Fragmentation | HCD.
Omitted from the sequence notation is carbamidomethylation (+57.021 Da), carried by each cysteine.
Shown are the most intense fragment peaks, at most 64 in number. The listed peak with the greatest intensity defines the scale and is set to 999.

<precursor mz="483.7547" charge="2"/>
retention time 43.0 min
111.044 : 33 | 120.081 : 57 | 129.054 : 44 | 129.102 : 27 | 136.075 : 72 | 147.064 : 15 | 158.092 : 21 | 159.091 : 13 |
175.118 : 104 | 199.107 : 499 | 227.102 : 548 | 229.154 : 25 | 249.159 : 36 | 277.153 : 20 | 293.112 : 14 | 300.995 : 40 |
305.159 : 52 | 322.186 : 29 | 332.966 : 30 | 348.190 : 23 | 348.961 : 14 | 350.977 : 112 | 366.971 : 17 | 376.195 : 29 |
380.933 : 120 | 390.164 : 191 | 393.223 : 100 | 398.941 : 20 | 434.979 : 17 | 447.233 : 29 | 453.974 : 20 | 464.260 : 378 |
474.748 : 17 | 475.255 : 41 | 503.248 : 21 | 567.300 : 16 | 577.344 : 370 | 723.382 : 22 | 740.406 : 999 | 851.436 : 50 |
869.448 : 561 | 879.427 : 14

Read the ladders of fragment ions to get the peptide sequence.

The precursor m/z of 483.7547 at charge 2+ translates to a neutral mass of 965.495 Da.

Series: y; read from: C-terminus; start: water plus a proton (19.018):
y1 175.118: +156.100 = R
y2 322.186: +147.068 = F
y3 393.223: +71.037 = A
y4 464.260: +71.037 = A
y5 577.344: +113.084 = L/I
y6 740.406: +163.062 = Y
y7 869.448: +129.042 = E
Remaining mass between the last y ion and MH+: 97.05 = P

The b series is read from the N-terminus and starts from a proton (1.007):
b2 227.102: +226.095 = a mass that would fit E + P
b3 390.164: +163.062 = Y
b4 503.248: +113.084 = L/I

PEYLAAFR, calculated mass 965.497 Da, is the peptide that was matched. Telling L from I takes more than these masses.

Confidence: 99%
Explained peaks:
ion	m/z
immonium F	120.081
immonium Y	136.075
y1-NH3	158.092
y1	175.118
a2	199.107
b2	227.102
internal YL-CO	249.159
internal YL	277.153
internal EY	293.112
y2-NH3	305.159
y2	322.186
internal YLA	348.190
y3-NH3	376.195
b3	390.164
y3	393.223
y4-NH3	447.233
y4	464.260
prec-H2O++	474.748
a4	475.255
b4	503.248
y5	577.344
y6-NH3	723.382
y6	740.406
y7-H2O	851.436
y7	869.448